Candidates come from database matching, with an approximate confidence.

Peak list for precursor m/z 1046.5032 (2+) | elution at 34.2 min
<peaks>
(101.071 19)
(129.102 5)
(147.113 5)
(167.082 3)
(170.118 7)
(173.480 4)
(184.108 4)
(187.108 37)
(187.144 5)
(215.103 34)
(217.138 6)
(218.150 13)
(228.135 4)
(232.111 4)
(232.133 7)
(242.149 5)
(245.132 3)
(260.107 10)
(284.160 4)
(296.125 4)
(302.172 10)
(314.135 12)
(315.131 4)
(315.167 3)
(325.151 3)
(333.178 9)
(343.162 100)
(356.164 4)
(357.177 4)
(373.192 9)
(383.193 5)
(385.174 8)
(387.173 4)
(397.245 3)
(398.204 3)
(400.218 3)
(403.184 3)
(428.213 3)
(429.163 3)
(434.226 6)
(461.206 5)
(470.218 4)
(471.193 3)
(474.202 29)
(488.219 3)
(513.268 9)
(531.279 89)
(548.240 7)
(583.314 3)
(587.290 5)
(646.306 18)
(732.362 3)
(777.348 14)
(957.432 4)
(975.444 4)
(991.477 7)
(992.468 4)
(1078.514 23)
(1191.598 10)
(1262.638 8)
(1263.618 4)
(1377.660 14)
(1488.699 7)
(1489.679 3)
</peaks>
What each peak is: 147.11 [y1], 218.15 [y2], 333.18 [y3], 434.23 [y4], 531.28 [y5], 646.31 [y6], 777.35 [y7], 991.48 [y8], 1078.51 [y9], 1191.60 [y10], 1262.64 [y11], 1377.66 [y12], 215.10 [b2], 343.16 [b3], 474.20 [b4], 587.29 [b5], 129.10 [y1-H2O], 513.27 [y5-H2O], 1488.70 [y13-NH3], 325.15 [b3-H2O], 187.11 [a2], 315.17 [a3], 217.14 [int(ML-CO)], 228.14 [int(VQ)], 232.11 [int(QM-CO)], 242.15 [int(LQ)], 245.13 [int(ML)], 260.11 [int(QM)], 284.16 [int(SK[+86.0368]-H2O)], 296.13 [int(DPT-H2O)], 302.17 [int(SK[+86.0368])], 314.14 [int(DPT)], 315.13 [int(QDA)], 357.18 [int(LQD)], 373.19 [int(QML)], 385.17 [int(PTDA)], 428.21 [int(LQDA)], 429.16 [int(DPTD)], 461.21 [int(K[+86.0368]MD)], 488.22 [int(MLQD)], 548.24 [int(SK[+86.0368]MD)], 101.07 [imm(Q)]
Proposed peptide: DVQMLQDAISK[+86.0368]MDPTDAK, probability 90%
Modifications: hydroxyisobutyrylation on K11; Calculated monoisotopic mass: 2090.9864 Da; Intensity explained: 87%; Cleavages seen: 16 of 17; Protein match: Hsp90 co-chaperone Cdc37 (Cdc37, Q61081); Residues: 314-331; Neutral mass: 2090.992 Da; Stretches of unproven order: D1-V2

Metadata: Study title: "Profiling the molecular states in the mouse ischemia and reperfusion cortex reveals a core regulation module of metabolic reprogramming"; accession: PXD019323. The sample was sourced from Mus musculus. The digest was prepared with trypsin. Fragment spectra were generated by HCD and measured on Q Exactive Plus.